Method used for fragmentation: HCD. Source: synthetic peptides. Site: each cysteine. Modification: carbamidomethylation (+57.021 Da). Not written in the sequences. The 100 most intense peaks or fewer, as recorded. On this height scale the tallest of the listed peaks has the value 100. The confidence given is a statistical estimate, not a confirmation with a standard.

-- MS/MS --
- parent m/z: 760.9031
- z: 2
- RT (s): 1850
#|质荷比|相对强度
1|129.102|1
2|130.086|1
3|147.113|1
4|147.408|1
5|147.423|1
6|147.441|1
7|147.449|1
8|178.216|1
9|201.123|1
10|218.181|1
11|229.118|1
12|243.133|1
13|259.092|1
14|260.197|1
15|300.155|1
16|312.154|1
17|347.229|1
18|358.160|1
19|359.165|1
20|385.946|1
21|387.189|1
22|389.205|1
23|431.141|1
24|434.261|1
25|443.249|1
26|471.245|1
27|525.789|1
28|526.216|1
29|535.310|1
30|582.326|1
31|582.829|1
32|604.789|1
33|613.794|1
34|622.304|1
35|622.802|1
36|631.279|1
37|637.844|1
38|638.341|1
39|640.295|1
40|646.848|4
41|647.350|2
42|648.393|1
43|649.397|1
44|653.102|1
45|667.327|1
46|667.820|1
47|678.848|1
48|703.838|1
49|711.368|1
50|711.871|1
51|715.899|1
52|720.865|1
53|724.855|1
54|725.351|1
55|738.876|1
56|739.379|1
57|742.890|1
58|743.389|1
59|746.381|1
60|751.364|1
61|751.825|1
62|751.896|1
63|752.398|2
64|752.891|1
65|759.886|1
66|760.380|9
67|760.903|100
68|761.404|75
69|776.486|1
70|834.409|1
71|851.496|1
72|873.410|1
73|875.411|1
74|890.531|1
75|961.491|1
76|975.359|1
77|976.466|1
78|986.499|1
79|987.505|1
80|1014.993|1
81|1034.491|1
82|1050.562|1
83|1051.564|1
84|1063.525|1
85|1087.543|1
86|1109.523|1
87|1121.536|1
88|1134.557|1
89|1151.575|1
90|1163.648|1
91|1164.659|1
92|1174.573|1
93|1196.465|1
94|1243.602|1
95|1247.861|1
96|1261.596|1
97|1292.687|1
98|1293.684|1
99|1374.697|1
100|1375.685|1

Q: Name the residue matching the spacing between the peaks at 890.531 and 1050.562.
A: The gap amounts to 160.031; the matching residue is cysteine (C) with carbamidomethylation at residue mass 160.031.

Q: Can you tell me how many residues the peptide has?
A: A total of 13 residues.

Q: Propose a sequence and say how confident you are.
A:
  VEELCNKITSSLK - 0.99

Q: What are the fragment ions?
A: y(1) at 147.113; y(2) at 260.197; y(3) at 347.229; y(4) at 434.261; y(5) at 535.310; y(6) at 648.393; y(7) at 776.486; y(8) at 890.531; y(9) at 1050.562; y(9)^2 at 525.789; y(10) at 1163.648; y(10)^2 at 582.326; y(11) at 1292.687; y(11)^2 at 646.848; y(12)^2 at 711.368; b(2) at 229.118; b(3) at 358.160; b(4) at 471.245; b(5) at 631.279; b(7) at 873.410; b(8) at 986.499; b(9) at 1087.543; b(10) at 1174.573; b(12) at 1374.697; y(1)-H2O at 129.102; y(1)-NH3 at 130.086; y(11)-H2O^2 at 637.844; b(11)-H2O at 1243.602; b(11)-H2O^2 at 622.304; b(12)-H2O^2 at 678.848; a(2) at 201.123; a(4) at 443.249; prec-H2O^2 at 751.896; prec^2 at 760.903; int. EL at 243.133; int. EE at 259.092; int. ITSS at 389.205; b(3)+i at 359.165; y(10)^2+i at 582.829; b(11)-H2O^2+i at 622.802; y(11)-H2O^2+i at 638.341; y(11)^2+i at 647.350; y(6)+i at 649.397; y(12)^2+i at 711.871; prec^2+i at 761.404; b(8)+i at 987.505; y(9)+i at 1051.564; y(10)+i at 1164.659; y(11)+i at 1293.684

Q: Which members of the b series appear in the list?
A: b2, b3, b4, b5, b7, b8, b9, b10 and b12.

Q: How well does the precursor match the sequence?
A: The expected m/z is 760.9031, making the error 0.0 ppm.

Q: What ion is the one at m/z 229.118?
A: The signal at m/z 229.118 corresponds to b(2), namely the first 2 residues (VE), charge 1+.